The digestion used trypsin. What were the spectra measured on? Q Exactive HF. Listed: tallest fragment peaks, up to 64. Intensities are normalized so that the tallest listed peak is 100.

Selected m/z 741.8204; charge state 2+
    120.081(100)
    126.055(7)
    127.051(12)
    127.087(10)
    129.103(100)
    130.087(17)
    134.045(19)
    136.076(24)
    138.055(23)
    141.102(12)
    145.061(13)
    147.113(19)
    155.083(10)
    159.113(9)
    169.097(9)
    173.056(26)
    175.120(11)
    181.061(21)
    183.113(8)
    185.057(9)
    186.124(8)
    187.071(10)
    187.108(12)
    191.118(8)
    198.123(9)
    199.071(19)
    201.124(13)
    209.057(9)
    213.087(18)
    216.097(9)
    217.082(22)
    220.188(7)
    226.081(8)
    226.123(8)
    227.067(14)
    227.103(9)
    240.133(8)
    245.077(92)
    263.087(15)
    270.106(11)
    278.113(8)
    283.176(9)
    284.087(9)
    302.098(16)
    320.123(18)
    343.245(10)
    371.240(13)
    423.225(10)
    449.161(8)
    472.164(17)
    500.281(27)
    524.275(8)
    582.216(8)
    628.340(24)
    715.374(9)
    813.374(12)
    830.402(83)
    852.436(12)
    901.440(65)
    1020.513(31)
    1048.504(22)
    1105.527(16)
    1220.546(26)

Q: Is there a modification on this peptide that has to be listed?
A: No, none to report.

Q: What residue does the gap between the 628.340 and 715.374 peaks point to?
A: The distance between the peaks is 87.034, which fits the residue mass of serine (S), 87.032.

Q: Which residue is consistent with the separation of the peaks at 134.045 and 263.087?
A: The separation is 129.042, consistent with glutamate (E) at residue mass 129.043.

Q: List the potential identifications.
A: RTIEQSDAFGDED (confident)

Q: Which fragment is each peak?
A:
  120.081 imm(F)
  245.077 y2-H2O
  830.402 b7
  901.440 b8
  1020.513 a9
  500.281 b4
  1220.546 b11
  173.056 internal GD
  628.340 b5
  1048.504 b9
  134.045 y1
  320.123 internal FGD
  1105.527 b10
  302.098 internal GDE
  263.087 y2
  371.240 b3
  145.061 internal GD-CO
  813.374 b7-NH3
  343.245 a3
  187.071 internal DA
  216.097 internal QS
  715.374 b6
  284.087 internal GDE-H2O

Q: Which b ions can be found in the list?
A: b3, b4, b5, b6, b7, b8, b9, b10 and b11.

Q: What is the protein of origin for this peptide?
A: Hydrophobic surface binding protein A-domain-containing protein (ALT_0314, A0AAN6BRX2, Aspergillus lentulus), residues 75 to 87 (not unique: other genes encoding it, 2).